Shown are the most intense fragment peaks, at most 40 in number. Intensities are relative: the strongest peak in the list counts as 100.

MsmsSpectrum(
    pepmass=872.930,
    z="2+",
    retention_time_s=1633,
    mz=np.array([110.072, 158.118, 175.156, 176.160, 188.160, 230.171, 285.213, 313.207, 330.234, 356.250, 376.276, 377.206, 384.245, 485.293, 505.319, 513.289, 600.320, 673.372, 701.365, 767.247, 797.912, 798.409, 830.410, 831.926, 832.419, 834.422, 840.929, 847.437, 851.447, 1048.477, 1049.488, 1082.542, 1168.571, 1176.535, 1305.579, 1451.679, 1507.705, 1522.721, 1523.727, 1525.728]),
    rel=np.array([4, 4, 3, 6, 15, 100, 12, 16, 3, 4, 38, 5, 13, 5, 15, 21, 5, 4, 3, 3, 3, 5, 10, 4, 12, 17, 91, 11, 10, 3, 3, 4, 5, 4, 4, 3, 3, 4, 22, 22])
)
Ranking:
1) (tmt)-M(ox)AESTEW(diox)QEK(tmt) (0.90)
Modified residues: a TMT 6/10/11-plex tag on the N-terminus, oxidation on M1, dioxidation on W7 and a TMT 6/10/11-plex tag on K10 | Monoisotopic mass: 1743.8391 Da | Cleavages seen: 5 of 9 | From protein: Golgb1 protein (Golgb1, B2RWW2) | Location: 1587-1596 | Observed mass: 1743.845 Da
Assignments: 230.171: tag ion, 840.929: p-CH4SO^2+, 376.276: y1, 513.289: b3-CH4SO, 834.422: y4-NH3, 505.319: y2, 384.245: b2-CH4SO, 830.410: b6-CH4SO, 851.447: y4, 600.320: b4-CH4SO, 377.206: b1, 1168.571: y7, 1305.579: b9-CH4SO, 1176.535: b8-CH4SO, 701.365: b5-CH4SO, 1049.488: b7-CH4SO isotope, 1048.477: b7-CH4SO

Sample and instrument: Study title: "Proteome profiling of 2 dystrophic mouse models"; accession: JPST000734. The sample was sourced from Mus musculus. Recorded for this sample: strain: C57BL/6 background; material: tibialis anterior muscle; health: mixed: healthy and Duchenne muscular dystrophy models; multiplexed genotypes: wild type, mdx, mdx52 (3 mice each); fraction: IEF fraction 36. Enzymatic digestion was performed using trypsin. How were the spectra acquired? On Q Exactive, using HCD.